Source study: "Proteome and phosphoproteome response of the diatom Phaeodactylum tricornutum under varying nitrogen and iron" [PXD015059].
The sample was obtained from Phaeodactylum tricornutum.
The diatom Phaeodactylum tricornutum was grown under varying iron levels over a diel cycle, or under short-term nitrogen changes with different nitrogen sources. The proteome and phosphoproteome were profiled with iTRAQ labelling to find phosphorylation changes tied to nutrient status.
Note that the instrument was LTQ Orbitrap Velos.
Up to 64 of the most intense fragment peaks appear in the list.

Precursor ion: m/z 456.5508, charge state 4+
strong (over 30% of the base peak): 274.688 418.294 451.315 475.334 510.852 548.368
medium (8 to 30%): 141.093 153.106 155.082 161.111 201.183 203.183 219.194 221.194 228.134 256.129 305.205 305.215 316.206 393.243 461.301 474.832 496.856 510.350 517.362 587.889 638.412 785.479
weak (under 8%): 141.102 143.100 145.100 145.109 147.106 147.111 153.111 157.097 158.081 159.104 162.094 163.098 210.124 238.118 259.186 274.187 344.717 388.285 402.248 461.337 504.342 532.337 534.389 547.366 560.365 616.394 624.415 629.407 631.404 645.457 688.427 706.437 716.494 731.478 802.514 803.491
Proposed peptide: (itraq8)-IVK(itraq8)APGTPK(itraq8)
Estimated confidence: 0.99
Modifications: an iTRAQ 8-plex tag on the N-terminus, an iTRAQ 8-plex tag on K3 and an iTRAQ 8-plex tag on K9
Formula: C63[13C]21H147N20[15N]3O20
Error: -3.7 ppm
Intensity explained: 66%
Measured neutral mass: 1822.174 Da
Residues whose order the peaks leave open: none
Marked peaks: 510.852 [b4^2] | 475.334 [b3^2] | 274.688 [y2^2] | 548.368 [y2] | 451.315 [y1] | 418.294 [b1] | 587.889 [b6^2] | 256.129 [internal-PGT] | 305.215 [cleaved tag] | 155.082 [internal-PG] | 517.362 [b2] | 785.479 [y5-H2O] | 638.412 [b7^2] | 316.206 [y3-H2O^2] | 393.243 [y5-H2O^2] | 629.407 [b7-H2O^2] | 803.491 [y5] | 631.404 [y3-H2O] | 706.437 [y4] | 688.427 [y4-H2O] | 402.248 [y5^2] | 238.118 [internal-PGT-H2O] | 344.717 [y4-H2O^2] | 504.342 [internal-K(itraq8)A]